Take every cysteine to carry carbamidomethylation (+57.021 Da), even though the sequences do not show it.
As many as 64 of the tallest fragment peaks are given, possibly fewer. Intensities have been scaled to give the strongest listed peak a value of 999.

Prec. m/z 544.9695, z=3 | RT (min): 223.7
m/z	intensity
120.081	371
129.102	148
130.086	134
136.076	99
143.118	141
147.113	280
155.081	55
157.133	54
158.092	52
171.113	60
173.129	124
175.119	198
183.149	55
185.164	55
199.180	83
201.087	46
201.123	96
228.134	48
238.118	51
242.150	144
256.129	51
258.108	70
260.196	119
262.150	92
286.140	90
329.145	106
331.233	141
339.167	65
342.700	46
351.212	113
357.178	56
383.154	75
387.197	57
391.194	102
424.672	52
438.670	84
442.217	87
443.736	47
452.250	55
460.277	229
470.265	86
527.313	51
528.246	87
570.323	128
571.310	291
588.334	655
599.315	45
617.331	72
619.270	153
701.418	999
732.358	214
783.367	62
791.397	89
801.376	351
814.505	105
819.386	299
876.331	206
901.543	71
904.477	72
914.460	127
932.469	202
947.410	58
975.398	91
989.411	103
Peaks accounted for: 701.42 is y_6; 588.33 is y_5; 120.08 is immonium F; 801.38 is b_8-18; 819.39 is b_8; 571.31 is y_5-17; 147.11 is y_1; 460.28 is y_4; 732.36 is b_7; 932.47 is b_9; 619.27 is internal PGTTFD; 129.10 is y_1-18; 242.15 is internal LQ; 331.23 is y_3; 130.09 is y_1-17; 570.32 is y_5-18; 914.46 is b_9-18; 173.13 is internal SL-28; 260.20 is y_2; 351.21 is y_6^2; 329.15 is internal QEA; 814.51 is y_7; 201.12 is internal SL; 791.40 is a_8; 470.27 is b_5; 617.33 is b_6; 904.48 is a_9; 901.54 is y_8; 258.11 is internal QE; 357.18 is internal PGTT; 183.15 is a_2; 452.25 is b_5-18; 155.08 is internal PG; 256.13 is internal PGT; 238.12 is internal PGT-18; 342.70 is y_6-17^2; 201.09 is internal EA; 599.32 is b_6-18
Possible sequences:
1. LPGTTFDSLLQEALK	90%
Molecular formula: C74H121N17O24
Monoisotopic mass: 1631.8770 Da
Cleavages seen: 10 of 14
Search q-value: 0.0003

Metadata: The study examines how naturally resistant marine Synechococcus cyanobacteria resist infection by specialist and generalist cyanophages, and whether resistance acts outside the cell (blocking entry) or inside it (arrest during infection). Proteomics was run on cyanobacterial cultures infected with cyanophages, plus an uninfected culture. Sample conditions: organism: Synechococcus; treatment: cyanophage infection. The digesting enzyme was trypsin. Setup: Q Exactive, HCD.